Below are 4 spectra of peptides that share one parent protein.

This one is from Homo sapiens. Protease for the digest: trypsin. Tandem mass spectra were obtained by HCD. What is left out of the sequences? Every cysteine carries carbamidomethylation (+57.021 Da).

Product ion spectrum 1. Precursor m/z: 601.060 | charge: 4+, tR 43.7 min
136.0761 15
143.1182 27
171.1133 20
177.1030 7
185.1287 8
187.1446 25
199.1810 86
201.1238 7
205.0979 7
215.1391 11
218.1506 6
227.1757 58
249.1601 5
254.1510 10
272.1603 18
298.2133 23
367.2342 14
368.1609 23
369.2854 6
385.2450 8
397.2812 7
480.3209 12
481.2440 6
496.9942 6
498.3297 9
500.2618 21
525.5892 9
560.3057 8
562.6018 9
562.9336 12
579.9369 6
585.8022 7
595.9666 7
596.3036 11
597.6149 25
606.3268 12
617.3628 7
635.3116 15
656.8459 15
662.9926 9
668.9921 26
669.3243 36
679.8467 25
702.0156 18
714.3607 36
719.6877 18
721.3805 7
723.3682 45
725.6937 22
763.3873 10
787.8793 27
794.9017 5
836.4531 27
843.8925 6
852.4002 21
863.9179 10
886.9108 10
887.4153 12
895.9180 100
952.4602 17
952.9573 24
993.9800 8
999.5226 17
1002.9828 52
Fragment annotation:
| m/z | ion |
|---|---|
| 218.1506 | y2 +AK |
| 606.3268 | y11++ |
| 656.8459 | y12++ +T |
| 714.3607 | y13++ +D |
| 787.8793 | y14++ +M(ox) |
| 525.5892 | y14+++ |
| 852.4002 | y15++ +E |
| 895.9180 | y16++ +S |
| 597.6149 | y16+++ |
| 952.4602 | y17++ +I |
| 635.3116 | y17+++ |
| 1002.9828 | y18++ +T |
| 668.9921 | y18+++ |
| 702.0156 | y19+++ +V |
| 725.6937 | y20+++ +A |
| 763.3873 | y21+++ +L |
| 227.1757 | b2 +IL |
| 298.2133 | b3 +A |
| 397.2812 | b4 +V |
| 498.3297 | b5 +T |
| 201.1238 | y2-NH3 |
| 843.8925 | y15-NH3++ |
| 863.9179 | y16-CH4SO++ |
| 886.9108 | y16-H2O++ |
| 993.9800 | y18-H2O++ |
| 480.3209 | b5-H2O |
| 199.1810 | a2 |
| 369.2854 | a4 |
| 143.1182 | int(AV-CO) |
| 171.1133 | int(AV) |
| 185.1287 | int(LA) |
| 187.1446 | int(TI-CO) |
| 215.1391 | int(TI) |
| 254.1510 | int(AVT-H2O) |
| 272.1603 | int(AVT) |
| 385.2450 | int(LAVT) |
| 669.3243 | y18+++ M+1 |
| 887.4153 | y16-H2O++ M+1 |
| 952.9573 | y17++ M+1 |
Peptide: ILAVTISEM(ox)DTGNDDKHTLLAK
Certainty: fairly high

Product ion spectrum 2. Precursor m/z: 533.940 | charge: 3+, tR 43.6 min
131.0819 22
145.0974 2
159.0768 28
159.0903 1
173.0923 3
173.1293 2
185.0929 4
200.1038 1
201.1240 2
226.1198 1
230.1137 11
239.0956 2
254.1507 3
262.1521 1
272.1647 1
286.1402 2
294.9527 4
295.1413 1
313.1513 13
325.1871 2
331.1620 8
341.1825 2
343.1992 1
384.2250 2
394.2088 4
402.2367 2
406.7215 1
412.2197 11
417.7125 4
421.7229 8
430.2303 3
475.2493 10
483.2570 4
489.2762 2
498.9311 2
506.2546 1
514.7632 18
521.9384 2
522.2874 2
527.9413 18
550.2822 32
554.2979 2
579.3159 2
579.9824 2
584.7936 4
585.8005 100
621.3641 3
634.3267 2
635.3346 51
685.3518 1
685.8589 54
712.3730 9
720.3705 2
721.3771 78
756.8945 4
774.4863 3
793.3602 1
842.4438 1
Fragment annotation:
| m/z | ion |
|---|---|
| 842.4438 | y8 |
| 421.7229 | y8++ |
| 514.7632 | y9++ +W |
| 550.2822 | y10++ +A |
| 585.8005 | y11++ +A |
| 635.3346 | y12++ +V |
| 685.8589 | y13++ +T |
| 721.3771 | y14++ +A |
| 756.8945 | y15++ +A |
| 159.0768 | b2 +SA |
| 230.1137 | b3 +A |
| 331.1620 | b4 +T |
| 430.2303 | b5 +V |
| 506.2546 | y9-NH3++ |
| 712.3730 | y14-H2O++ |
| 313.1513 | b4-H2O |
| 412.2197 | b5-H2O |
| 483.2570 | b6-H2O |
| 554.2979 | b7-H2O |
| 131.0819 | a2 |
| 402.2367 | a5 |
| 527.9413 | precursor-H2O+++ |
| 145.0974 | int(AT-CO) |
| 173.0923 | int(AT) |
| 173.1293 | int(TV-CO) |
| 201.1240 | int(TV) |
| 343.1992 | int(AATV) |
| 159.0903 | imm. W |
Peptide: SAATVAAWGGWGGRPR
Certainty: fairly high

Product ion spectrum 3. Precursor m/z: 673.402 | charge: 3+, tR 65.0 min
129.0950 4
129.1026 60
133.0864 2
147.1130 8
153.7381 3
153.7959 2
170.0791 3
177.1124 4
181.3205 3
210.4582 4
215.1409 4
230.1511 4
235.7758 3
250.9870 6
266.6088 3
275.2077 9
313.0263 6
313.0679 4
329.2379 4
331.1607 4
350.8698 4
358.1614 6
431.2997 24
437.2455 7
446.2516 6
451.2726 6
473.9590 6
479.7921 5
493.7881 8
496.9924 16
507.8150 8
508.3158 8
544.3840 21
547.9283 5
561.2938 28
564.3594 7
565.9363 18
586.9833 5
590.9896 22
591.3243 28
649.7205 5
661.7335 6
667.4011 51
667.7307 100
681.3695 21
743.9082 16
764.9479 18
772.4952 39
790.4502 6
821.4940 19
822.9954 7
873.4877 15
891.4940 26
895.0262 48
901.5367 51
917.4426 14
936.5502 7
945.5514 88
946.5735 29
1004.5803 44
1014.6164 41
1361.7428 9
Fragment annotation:
| m/z | ion |
|---|---|
| 147.1130 | y1 +K |
| 275.2077 | y2 +K |
| 431.2997 | y4 +GV |
| 544.3840 | y5 +L |
| 329.2379 | y6++ +I |
| 772.4952 | y7 +D |
| 901.5367 | y8 +E |
| 451.2726 | y8++ |
| 1014.6164 | y9 +I |
| 507.8150 | y9++ |
| 564.3594 | y10++ +L |
| 764.9479 | y14++ |
| 821.4940 | y15++ +L |
| 895.0262 | y16++ +F |
| 945.5514 | y17++ +T |
| 230.1511 | b2 +KT |
| 790.4502 | b7 |
| 891.4940 | b8 +T |
| 446.2516 | b8++ |
| 1004.5803 | b9 +L |
| 1361.7428 | b12 +IED |
| 681.3695 | b12++ |
| 936.5502 | b17++ |
| 129.1026 | y1-H2O |
| 873.4877 | b8-H2O |
| 437.2455 | b8-H2O++ |
| 493.7881 | b9-H2O++ |
| 667.4011 | precursor-H2O+++ |
| 667.7307 | precursor-NH3+++ |
| 215.1409 | int(TL) |
| 358.1614 | int(IED) |
| 508.3158 | y9++ M+1 |
Peptide: KTFLQTATLIEDILGVKK
Certainty: high

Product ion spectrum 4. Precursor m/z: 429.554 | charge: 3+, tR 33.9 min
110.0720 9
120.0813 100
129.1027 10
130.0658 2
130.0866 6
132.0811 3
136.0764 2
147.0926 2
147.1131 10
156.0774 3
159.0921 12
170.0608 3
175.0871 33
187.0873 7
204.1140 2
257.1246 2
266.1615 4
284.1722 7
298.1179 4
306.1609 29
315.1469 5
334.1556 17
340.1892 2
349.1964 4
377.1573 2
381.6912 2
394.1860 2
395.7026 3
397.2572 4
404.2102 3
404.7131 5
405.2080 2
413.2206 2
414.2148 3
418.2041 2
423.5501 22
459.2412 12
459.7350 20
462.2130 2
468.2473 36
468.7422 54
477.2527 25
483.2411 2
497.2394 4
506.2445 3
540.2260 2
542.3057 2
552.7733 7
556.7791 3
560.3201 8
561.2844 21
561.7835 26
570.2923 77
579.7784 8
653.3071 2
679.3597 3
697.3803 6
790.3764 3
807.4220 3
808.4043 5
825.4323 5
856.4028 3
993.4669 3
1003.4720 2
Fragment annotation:
| m/z | ion |
|---|---|
| 147.1131 | y1 +K |
| 284.1722 | y2 +H |
| 397.2572 | y3 +L |
| 560.3201 | y4 +Y |
| 697.3803 | y5 +H |
| 349.1964 | y5++ |
| 825.4323 | y6 +Q |
| 413.2206 | y6++ |
| 477.2527 | y7++ +Q |
| 570.2923 | y8++ +W |
| 334.1556 | b2 +FW |
| 462.2130 | b3 +Q |
| 1003.4720 | b7 |
| 129.1027 | y1-H2O |
| 130.0866 | y1-NH3 |
| 266.1615 | y2-H2O |
| 542.3057 | y4-H2O |
| 808.4043 | y6-NH3 |
| 404.7131 | y6-NH3++ |
| 468.7422 | y7-NH3++ |
| 561.7835 | y8-NH3++ |
| 306.1609 | a2 |
| 423.5501 | precursor-H2O+++ |
| 257.1246 | int(QQ) |
| 315.1469 | int(WQ) |
| 394.1860 | int(QQH) |
| 414.2148 | int(HYL) |
| 110.0720 | imm. H |
| 120.0813 | imm. F |
| 136.0764 | imm. Y |
| 159.0921 | imm. W |
Peptide: FWQQHYLHK
Certainty: high

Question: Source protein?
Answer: Short transient receptor potential channel 4-associated protein (TRPC4AP, Q8TEL6).

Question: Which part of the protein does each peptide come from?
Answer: SAATVAAWGGWGGRPR (18-33), KTFLQTATLIEDILGVKK (202-219), ILAVTISEMDTGNDDKHTLLAK (248-269), FWQQHYLHK (735-743).

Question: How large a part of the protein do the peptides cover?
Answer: Residue count: 65 covered of 797 total (8%).